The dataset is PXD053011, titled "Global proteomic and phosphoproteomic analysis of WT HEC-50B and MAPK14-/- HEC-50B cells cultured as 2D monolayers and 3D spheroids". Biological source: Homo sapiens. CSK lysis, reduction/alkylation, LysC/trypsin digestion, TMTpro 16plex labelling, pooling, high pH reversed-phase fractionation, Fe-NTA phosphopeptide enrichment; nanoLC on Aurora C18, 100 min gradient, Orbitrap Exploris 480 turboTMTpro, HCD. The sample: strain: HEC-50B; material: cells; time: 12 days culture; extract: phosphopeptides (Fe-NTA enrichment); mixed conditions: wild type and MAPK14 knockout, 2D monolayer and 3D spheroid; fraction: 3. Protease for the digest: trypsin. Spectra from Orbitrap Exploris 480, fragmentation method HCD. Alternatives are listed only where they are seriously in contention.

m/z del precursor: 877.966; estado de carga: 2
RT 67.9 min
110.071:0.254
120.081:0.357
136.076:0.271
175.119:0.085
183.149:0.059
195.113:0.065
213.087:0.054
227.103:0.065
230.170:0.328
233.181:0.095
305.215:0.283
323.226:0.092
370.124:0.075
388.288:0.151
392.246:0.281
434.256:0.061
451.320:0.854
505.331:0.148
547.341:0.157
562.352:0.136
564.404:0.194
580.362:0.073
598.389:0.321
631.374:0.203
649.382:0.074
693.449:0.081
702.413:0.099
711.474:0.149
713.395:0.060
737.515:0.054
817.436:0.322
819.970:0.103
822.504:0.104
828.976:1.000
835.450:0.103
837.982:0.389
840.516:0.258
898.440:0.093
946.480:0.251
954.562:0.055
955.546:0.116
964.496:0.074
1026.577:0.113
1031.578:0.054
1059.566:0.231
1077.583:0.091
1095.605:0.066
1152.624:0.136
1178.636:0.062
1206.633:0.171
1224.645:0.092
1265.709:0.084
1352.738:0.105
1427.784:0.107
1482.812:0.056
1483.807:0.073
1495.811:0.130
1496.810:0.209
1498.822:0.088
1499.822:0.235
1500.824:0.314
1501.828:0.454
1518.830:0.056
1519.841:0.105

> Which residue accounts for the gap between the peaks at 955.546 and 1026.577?
The peaks are 71.031 apart, matching alanine (A) with residue mass 71.037.

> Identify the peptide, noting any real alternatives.
(tmtpro)-SLGS(ph)ADELFK(tmtpro)
Chance of being right: 0.99

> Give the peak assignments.
120.081 = imm. F | 305.215 = whole tag | 392.246 = b1+ | 451.320 = y1+ | 505.331 = b2+ | 562.352 = b3+ | 598.389 = y2+ | 631.374 = b4-H3PO4+ | 702.413 = b5-H3PO4+ | 711.474 = y3+ | 817.436 = b6-H3PO4+ | 822.504 = y4-H2O+ | 828.976 = precursor-H3PO4++ | 840.516 = y4+ | 946.480 = b7-H3PO4+ | 955.546 = y5+ | 1026.577 = y6+ | 1059.566 = b8-H3PO4+ | 1095.605 = y7-H3PO4+ | 1152.624 = y8-H3PO4+ | 1206.633 = b9-H3PO4+ | 1265.709 = y9-H3PO4+

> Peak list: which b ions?
b1, b2 and b3.

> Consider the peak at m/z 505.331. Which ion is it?
The signal at m/z 505.331 is annotated b2+: the first 2 residues (SL), charge 1+.

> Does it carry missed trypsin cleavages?
No missed sites.

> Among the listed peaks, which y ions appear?
y1, y2, y3, y4, y5 and y6.